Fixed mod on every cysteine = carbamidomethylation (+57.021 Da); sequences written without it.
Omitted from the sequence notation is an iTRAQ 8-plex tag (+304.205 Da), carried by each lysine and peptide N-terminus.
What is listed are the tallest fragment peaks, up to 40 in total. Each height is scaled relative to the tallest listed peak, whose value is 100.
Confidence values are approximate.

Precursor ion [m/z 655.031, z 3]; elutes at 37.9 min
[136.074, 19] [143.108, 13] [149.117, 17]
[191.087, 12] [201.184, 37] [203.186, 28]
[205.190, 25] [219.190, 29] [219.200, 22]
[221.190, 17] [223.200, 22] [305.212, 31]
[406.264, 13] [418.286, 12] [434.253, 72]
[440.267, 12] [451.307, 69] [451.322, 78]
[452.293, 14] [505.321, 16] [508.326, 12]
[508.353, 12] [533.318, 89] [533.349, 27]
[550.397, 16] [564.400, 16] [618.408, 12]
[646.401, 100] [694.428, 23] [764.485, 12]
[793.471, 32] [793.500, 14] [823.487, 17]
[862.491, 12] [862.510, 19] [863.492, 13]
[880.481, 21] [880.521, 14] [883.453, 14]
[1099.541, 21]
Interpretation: EVIFSMEEGSVK - strong, 90%
Calculated monoisotopic mass: 1962.0593 Da
Backbone bonds with an ion: 9 of 11
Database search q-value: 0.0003
Protein match: EMAP like 2 (EML2, A0ABI8AKQ9)
Protein positions: 211-222
Order not shown by the fragments: M6-E7, G9-S10
Peak annotations: y1 at 451.32, y2 at 550.40, y4 at 694.43, y5 at 823.49, b1 at 434.25, b2 at 533.32, b3 at 646.40, b4 at 793.47, b5 at 880.52, y2-17 at 533.35, b5-18 at 862.49, a1 at 406.26, a2 at 505.32, a3 at 618.41, whole tag at 305.21

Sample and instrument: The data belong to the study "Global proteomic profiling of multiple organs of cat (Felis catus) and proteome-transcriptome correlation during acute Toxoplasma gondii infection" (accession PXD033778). The sample was sourced from Felis catus. Recorded for this sample: time: 7 days post-infection. Proteolysis was carried out with trypsin. The instrument in this experiment was TripleTOF 5600.